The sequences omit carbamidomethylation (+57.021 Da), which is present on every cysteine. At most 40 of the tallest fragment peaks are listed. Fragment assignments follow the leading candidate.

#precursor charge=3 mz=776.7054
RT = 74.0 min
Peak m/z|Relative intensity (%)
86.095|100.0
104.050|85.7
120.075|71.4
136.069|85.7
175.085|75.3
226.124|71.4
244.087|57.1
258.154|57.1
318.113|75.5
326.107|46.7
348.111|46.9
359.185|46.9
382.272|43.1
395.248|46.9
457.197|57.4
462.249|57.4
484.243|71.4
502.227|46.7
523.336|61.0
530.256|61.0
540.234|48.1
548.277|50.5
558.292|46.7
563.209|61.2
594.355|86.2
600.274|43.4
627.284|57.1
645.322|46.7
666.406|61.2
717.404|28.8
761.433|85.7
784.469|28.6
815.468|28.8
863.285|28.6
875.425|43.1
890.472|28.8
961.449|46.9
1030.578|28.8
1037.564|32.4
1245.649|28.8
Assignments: 462.249: y4; 761.433: y7; 890.472: y8; 530.256: b5; 86.095: imm L/I; 104.050: imm M
Top candidate: VLADMAMNDMQAFESVLESVK (90%)
Molecular formula: C99H162N24O34S3
Calculated mass: 2327.0847 Da
Intensity explained: 19%
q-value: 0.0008
Protein: Large ribosomal subunit protein bL20 (rplT, A0A0L0Q7E5)
Protein positions: 93-113

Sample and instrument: Recorded for this sample: organism: Helicobacter pylori. Enzyme: trypsin.